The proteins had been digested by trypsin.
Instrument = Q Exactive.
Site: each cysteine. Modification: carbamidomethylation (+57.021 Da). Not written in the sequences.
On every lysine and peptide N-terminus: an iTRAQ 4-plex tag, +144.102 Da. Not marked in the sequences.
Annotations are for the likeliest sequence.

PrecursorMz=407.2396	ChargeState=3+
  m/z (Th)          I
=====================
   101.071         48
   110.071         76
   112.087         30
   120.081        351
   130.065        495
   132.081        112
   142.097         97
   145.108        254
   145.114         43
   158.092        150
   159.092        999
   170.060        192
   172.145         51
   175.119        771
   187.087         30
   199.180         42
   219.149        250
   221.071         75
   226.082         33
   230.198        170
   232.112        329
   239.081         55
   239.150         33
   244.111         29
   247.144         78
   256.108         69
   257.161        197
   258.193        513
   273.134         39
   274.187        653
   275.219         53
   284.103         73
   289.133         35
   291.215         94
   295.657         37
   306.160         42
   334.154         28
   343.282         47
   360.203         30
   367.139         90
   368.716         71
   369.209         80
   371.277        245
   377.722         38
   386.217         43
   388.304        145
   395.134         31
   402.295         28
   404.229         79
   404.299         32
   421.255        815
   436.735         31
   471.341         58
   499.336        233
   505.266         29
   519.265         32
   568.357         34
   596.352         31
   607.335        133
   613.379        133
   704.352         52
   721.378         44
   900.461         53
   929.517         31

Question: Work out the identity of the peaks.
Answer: immonium W (159.092), y3 (421.255), y1 (175.119), y2 (274.187), b1 (258.193), immonium F (120.081), intact tag (145.108), FV-CO internal (219.149), b2 (371.277), b3 (499.336), y2-NH3 (257.161), a1 (230.198), y1-NH3 (158.092), y4 (607.335), b4 (613.379), y3-NH3 (404.229), FV internal (247.144), a3 (471.341), y5-NH3 (704.352), immonium Q (101.071), a2 (343.282), y5 (721.378), WF-CO internal (306.160), y4-NH3++ (295.657), b4-NH3 (596.352), immonium R-NH3 (112.087), WF internal (334.154)

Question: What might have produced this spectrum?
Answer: LIQNWFVR [high]

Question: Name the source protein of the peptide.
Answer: Threonine synthase-like 1 (Thnsl1, Q8BH55), residues 737 to 744.